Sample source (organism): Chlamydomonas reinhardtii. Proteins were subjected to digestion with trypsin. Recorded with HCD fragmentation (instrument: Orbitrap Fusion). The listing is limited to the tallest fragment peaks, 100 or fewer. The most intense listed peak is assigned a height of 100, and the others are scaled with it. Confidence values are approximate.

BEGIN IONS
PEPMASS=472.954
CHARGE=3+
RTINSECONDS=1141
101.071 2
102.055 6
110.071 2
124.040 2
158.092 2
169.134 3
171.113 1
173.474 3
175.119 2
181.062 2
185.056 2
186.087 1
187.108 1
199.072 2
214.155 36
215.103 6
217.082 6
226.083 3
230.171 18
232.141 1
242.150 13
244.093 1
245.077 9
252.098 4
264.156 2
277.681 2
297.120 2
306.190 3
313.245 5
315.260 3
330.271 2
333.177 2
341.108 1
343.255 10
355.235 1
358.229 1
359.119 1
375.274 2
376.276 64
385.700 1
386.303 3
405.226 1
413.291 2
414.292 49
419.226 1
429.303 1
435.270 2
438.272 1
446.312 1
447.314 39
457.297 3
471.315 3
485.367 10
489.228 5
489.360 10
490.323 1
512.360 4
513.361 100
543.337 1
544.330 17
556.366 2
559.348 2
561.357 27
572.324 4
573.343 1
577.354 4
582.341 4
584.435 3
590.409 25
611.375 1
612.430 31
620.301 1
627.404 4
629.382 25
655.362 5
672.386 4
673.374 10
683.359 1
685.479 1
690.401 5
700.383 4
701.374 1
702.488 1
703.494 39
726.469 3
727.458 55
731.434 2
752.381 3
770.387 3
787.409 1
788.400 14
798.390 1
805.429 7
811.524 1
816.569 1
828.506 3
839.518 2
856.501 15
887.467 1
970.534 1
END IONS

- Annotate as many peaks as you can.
  y1 +K[+229.1629] = 376.276, y2 +A = 447.314, y3 +N = 561.357, y4 +E = 690.401, y5 +D = 805.429, b1 +[+229.1629]-L = 343.255, b2 +A = 414.292, b3 +V = 513.361, b4 +V = 612.430, b5 +D = 727.458, b6 +E = 856.501, b7 +N = 970.534, y2-H2O = 429.303, y3-NH3 = 544.330, y4-H2O = 672.386, y4-NH3 = 673.374, y5-H2O = 787.409, y5-NH3 = 788.400, y6-NH3 = 887.467, a1 = 315.260, a3 = 485.367, a4 = 584.435, a6 = 828.506, int NA-CO = 158.092, int AV = 171.113, int NA = 186.087, int VD-CO = 187.108, int VD = 215.103, int DE-CO = 217.082, int EN-H2O = 226.083, int EN = 244.093, int DE = 245.077, int DEN-H2O = 341.108, int DEN = 359.119, Imm-E = 102.055, whole tag = 230.171

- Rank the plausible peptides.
  [+229.1629]-LAVVDENAK[+229.1629] 99%

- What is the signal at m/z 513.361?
  m/z 513.361 represents b3, namely the first 3 residues (LAV), charge 1+.

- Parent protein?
  Intraflagellar transport protein 122 homolog (IFT122, H9CTG6), residues 470 to 478.

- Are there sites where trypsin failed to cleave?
  No.